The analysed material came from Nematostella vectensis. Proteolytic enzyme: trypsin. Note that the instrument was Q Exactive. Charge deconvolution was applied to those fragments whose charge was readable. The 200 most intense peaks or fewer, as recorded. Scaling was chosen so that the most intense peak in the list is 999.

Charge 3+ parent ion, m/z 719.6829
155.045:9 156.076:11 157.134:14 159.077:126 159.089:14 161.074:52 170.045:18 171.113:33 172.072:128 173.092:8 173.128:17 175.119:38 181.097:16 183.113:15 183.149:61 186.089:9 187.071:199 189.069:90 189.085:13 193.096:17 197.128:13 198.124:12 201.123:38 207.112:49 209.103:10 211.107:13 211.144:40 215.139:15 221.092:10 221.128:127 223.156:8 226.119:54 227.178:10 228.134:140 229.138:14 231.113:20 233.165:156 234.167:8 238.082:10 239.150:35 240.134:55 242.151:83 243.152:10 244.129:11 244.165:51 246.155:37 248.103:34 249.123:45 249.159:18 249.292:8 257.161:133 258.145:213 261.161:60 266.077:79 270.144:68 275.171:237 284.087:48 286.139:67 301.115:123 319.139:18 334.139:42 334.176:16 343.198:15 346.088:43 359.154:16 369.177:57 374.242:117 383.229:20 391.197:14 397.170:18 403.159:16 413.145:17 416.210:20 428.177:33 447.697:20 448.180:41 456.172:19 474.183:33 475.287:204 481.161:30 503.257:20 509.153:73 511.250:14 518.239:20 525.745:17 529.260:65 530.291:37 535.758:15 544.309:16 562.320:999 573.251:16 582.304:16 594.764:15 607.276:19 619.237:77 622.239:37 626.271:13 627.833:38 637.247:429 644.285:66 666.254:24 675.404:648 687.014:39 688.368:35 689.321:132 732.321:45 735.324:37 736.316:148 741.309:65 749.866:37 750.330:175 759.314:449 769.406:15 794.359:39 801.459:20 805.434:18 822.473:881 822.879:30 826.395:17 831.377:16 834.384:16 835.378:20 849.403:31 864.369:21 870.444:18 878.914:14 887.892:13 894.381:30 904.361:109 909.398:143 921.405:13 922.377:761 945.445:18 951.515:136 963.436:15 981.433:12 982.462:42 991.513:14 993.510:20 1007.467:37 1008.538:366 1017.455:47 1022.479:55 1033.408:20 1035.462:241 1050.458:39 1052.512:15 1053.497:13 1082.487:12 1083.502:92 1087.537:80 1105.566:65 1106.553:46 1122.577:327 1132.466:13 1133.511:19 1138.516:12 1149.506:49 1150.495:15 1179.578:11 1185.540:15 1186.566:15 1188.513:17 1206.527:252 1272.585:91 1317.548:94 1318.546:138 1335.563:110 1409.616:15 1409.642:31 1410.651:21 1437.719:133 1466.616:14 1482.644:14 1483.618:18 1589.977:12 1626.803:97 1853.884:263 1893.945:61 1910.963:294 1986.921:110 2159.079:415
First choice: DAVKDDDYLNGEFISTVQK
Estimated confidence: secure, 99%
PTMs: none; Theoretical neutral mass: 2156.0273 Da; Precursor error: -0.2 ppm; Bond coverage: 15 of 18; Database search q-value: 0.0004; Protein: Malate dehydrogenase, cytoplasmic (NEMVEDRAFT_v1g185681, A7S4V3); Organism: Nematostella vectensis; Order taken from the database: D1-A2, K4-D5, Q18-K19
Peak labels: y(2) 275.171, y(3) 374.242, y(4) 475.287, y(5) 562.320, y(6) 675.404, y(7) 822.473, y(8) 951.515, y(9) 1008.538, y(10) 1122.577, b(2) 187.071, b(3) 286.139, b(5) 529.260, b(6) 644.285, b(7) 759.314, b(8) 922.377, b(9) 1035.462, b(9)++ 518.239, b(10) 1149.506, b(11) 1206.527, b(12) 1335.563, b(13) 1482.644, y(2)-H2O 257.161, y(5)-H2O 544.309, y(9)-NH3 991.513, y(16)-H2O 1853.884, b(5)-H2O 511.250, b(7)-H2O 741.309, b(8)-H2O 904.361, b(9)-H2O 1017.455, b(11)-H2O 1188.513, b(11)-H2O++ 594.764, b(12)-H2O 1317.548, b(12)-NH3 1318.546, a(2) 159.077, a(3) 258.145, a(8) 894.381, a(9) 1007.467, AV internal 171.113, NG internal 172.072, IS-CO internal 173.128, IS-H2O internal 183.113, ST internal 189.085, IS internal 201.123, LN internal 228.134, FI-CO internal 233.165, KD internal 244.129, FI internal 261.161, NGE internal 301.115, GEF internal 334.139, VKD internal 343.198, DDD internal 346.088, KDD internal 359.154, YLN internal 391.197, NGEF internal 448.180, KDDD internal 474.183, DDDY internal 509.153, LN internal iso1 229.138, FI-CO internal iso1 234.167